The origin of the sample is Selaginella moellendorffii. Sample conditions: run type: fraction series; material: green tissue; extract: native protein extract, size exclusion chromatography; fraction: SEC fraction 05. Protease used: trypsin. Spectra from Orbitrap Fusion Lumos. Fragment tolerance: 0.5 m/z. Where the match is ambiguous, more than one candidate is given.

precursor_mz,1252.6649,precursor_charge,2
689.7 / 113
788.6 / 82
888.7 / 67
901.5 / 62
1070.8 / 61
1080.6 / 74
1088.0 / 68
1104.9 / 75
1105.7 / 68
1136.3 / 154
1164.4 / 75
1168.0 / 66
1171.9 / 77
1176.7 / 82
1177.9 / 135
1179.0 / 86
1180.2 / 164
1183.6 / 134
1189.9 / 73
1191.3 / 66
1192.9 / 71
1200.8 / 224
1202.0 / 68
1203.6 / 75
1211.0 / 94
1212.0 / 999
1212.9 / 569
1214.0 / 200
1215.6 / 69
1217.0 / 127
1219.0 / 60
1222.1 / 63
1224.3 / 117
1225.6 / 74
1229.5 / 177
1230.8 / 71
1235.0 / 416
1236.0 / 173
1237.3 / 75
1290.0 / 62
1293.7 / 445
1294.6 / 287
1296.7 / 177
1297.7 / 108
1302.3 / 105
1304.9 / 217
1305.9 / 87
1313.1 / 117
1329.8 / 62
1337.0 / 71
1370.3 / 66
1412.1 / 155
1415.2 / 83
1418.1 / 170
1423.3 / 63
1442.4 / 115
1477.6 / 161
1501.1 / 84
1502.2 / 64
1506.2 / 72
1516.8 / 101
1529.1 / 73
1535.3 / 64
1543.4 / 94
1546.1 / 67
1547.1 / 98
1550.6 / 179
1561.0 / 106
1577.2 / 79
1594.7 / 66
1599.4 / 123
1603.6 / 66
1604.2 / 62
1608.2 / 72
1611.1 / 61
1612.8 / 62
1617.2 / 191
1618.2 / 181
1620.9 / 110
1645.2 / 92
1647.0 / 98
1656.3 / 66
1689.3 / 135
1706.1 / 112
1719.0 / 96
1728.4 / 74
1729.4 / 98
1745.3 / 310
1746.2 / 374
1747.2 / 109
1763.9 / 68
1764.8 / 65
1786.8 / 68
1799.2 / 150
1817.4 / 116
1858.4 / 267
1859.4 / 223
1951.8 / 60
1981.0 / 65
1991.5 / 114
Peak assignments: 689.7 = y6; 788.6 = y7; 888.7 = b9; 1070.8 = b11-17; 1176.7 = y10; 1200.8 = b12; 1202.0 = b12 iso1; 1304.9 = y11; 1305.9 = y11 iso1; 1418.1 = y12; 1529.1 = y13-17; 1546.1 = y13; 1604.2 = b15; 1617.2 = y14; 1618.2 = y14 iso1; 1745.3 = y16; 1746.2 = y16 iso1; 1799.2 = b17-17; 1858.4 = y17; 1859.4 = y17 iso1
Leading candidate: YAQNGIIGAAQLQQFLVEVQGEK (confidence 0.90)
Mods: none; Monoisotopic mass: 2503.3071 Da; Error: +3.3 ppm; Explained intensity: 24%; Bond coverage: 10 of 22; Precursor neutral mass: 2503.315 Da; Order taken from the database: Y1-I6, G8-A9, Q14-F15, E18-K23